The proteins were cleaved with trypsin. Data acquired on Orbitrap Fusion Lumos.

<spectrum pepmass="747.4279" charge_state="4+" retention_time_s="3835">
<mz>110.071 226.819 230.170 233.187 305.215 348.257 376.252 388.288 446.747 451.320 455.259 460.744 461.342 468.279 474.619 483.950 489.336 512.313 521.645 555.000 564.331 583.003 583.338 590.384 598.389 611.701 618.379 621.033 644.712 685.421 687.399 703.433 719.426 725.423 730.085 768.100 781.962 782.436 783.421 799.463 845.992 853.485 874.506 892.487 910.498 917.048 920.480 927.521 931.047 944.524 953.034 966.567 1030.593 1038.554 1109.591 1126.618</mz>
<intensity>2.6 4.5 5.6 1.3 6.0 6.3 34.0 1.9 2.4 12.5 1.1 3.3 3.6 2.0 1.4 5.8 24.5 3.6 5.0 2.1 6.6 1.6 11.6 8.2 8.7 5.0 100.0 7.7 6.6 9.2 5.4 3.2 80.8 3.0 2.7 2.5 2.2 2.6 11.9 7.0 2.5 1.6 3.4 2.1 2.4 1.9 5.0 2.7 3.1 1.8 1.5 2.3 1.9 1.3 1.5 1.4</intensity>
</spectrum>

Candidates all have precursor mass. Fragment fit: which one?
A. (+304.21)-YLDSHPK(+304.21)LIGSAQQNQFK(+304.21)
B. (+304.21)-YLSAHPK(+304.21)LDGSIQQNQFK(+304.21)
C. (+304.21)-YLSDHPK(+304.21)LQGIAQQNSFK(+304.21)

(C)
Ion matches (b and y): 10 for A, 6 for B and 26 for C.

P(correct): 99%
Ion assignments:
110.07: imm H
305.22: intact tag
451.32: y1
455.26: y5-H2O^2
460.74: b5^2
468.28: b1
483.95: b7^3
521.65: b8^3
564.33: b9^3
583.34: b10^3
598.39: y2
621.03: b11^3
644.71: b12^3
685.42: y3
687.40: b13^3
725.42: b7^2
730.09: b14^3
768.10: b15^3
781.96: b8^2
782.44: y4-NH3
783.42: b4
799.46: y4
845.99: b9^2
874.51: b10^2
892.49: a5
910.50: y5-NH3
920.48: b5
927.52: y5
931.05: b11^2
966.57: b12^2
1030.59: b13^2
1038.55: y6-NH3
1109.59: y7-NH3
1126.62: y7